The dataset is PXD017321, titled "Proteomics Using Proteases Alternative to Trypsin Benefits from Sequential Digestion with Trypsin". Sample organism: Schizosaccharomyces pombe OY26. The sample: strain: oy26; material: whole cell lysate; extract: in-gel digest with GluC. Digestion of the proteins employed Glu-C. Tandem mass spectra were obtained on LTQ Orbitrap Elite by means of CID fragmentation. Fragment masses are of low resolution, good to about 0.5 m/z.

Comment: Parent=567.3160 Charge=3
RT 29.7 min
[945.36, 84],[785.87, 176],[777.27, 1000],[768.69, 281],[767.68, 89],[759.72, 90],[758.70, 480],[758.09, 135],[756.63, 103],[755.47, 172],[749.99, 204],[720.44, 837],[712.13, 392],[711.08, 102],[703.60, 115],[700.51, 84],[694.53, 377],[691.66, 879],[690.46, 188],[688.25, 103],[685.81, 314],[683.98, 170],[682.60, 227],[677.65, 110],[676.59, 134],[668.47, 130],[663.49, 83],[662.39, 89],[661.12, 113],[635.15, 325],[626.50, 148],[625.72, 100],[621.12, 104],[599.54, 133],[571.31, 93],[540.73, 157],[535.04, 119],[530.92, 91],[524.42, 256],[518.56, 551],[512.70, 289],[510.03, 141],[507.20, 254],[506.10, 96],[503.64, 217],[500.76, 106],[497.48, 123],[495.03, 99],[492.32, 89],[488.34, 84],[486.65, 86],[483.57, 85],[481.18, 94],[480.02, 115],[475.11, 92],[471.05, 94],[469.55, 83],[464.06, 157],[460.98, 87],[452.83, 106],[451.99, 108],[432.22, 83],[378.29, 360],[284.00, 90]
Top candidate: ALKKKADQEKQIGNE
Conf.: very strong, 99%
Also possible: none
PTMs: none
Elemental formula: C72H126N22O25
Calculated monoisotopic mass: 1698.9264 Da
Precursor error: -0.2 ppm
Share of listed intensity explained: 37%
Stretches of unproven order: A1-L2, K4-A6, Q8-E9, K10-Q11, G13-N14
Peak identities:
[945.36, 84] (y8),[785.87, 176] (?),[777.27, 1000] (b14(2+)),[768.69, 281] (?),[767.68, 89] (?),[759.72, 90] (?),[758.70, 480] (y13(2+)),[758.09, 135] (?),[756.63, 103] (b7 M+1),[755.47, 172] (b7),[749.99, 204] (?),[720.44, 837] (?),[712.13, 392] (?),[711.08, 102] (?),[703.60, 115] (?),[700.51, 84] (?),[694.53, 377] (y12(2+)),[691.66, 879] (b12(2+)),[690.46, 188] (?),[688.25, 103] (y6),[685.81, 314] (?),[683.98, 170] (?),[682.60, 227] (?),[677.65, 110] (?),[676.59, 134] (?),[668.47, 130] (?),[663.49, 83] (?),[662.39, 89] (?),[661.12, 113] (?),[635.15, 325] (b11(2+)),[626.50, 148] (?),[625.72, 100] (?),[621.12, 104] (?),[599.54, 133] (?),[571.31, 93] (?),[540.73, 157] (?),[535.04, 119] (?),[530.92, 91] (y9(2+)),[524.42, 256] (?),[518.56, 551] (b14(3+)),[512.70, 289] (?),[510.03, 141] (?),[507.20, 254] (?),[506.10, 96] (?),[503.64, 217] (?),[500.76, 106] (?),[497.48, 123] (?),[495.03, 99] (?),[492.32, 89] (?),[488.34, 84] (?),[486.65, 86] (?),[483.57, 85] (?),[481.18, 94] (?),[480.02, 115] (?),[475.11, 92] (?),[471.05, 94] (?),[469.55, 83] (?),[464.06, 157] (?),[460.98, 87] (?),[452.83, 106] (?),[451.99, 108] (?),[432.22, 83] (y4),[378.29, 360] (b7(2+)),[284.00, 90] (?)